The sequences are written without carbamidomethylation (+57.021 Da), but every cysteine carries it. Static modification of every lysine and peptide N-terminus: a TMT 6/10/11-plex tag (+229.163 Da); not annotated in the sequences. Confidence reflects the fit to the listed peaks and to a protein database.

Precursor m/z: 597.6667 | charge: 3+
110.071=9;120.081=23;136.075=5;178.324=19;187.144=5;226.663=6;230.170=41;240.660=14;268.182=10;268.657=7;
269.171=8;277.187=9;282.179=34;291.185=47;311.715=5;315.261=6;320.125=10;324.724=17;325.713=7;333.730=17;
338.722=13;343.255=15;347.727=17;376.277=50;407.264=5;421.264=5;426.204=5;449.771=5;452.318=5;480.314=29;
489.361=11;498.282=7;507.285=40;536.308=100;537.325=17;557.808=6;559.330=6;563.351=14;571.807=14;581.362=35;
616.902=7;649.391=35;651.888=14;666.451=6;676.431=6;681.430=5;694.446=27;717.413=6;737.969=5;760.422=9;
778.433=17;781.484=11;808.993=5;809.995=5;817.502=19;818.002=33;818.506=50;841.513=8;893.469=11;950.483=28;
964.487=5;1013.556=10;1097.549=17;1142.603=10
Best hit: LHTLFGDELCK
Probability: 99%
Other contenders: none
Modified residues: only the fixed ones
Precursor error: -1.1 ppm
Bond coverage: 10 of 10
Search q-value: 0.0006
From protein: Albumin (ALB, P02769)
Location: 90-100
Peptide ends: one end was not made by the enzyme
Peak labels: y2 536.31 | y1 376.28 | b3^2 291.19 | cleaved tag 230.17 | b7^2 507.29 | b3 581.36 | y3 649.39 | b3-H2O^2 282.18 | b2 480.31 | y6 950.48 | b4 694.45 | imm(F) 120.08 | b4^2 347.73 | y7 1097.55 | y4 778.43 | b1 343.26 | b8^2 571.81 | b3-H2O 563.35 | b2^2 240.66 | b4-H2O^2 338.72 | y5 893.47 | b7 1013.56 | b8 1142.60 | internal FGD 320.13 | imm(H) 110.07 | y4-H2O 760.42 | b5 841.51 | y2^2 268.66 | b7-H2O^2 498.28 | a1 315.26 | b4-H2O 676.43 | a4 666.45 | b6^2 449.77 | b5^2 421.26 | a2 452.32

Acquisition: The sample analysed here came from Homo sapiens. Experimental condition: material: cultured cells. Peptides were generated by digestion with trypsin. Instrument and fragmentation method: Orbitrap Fusion Lumos, HCD.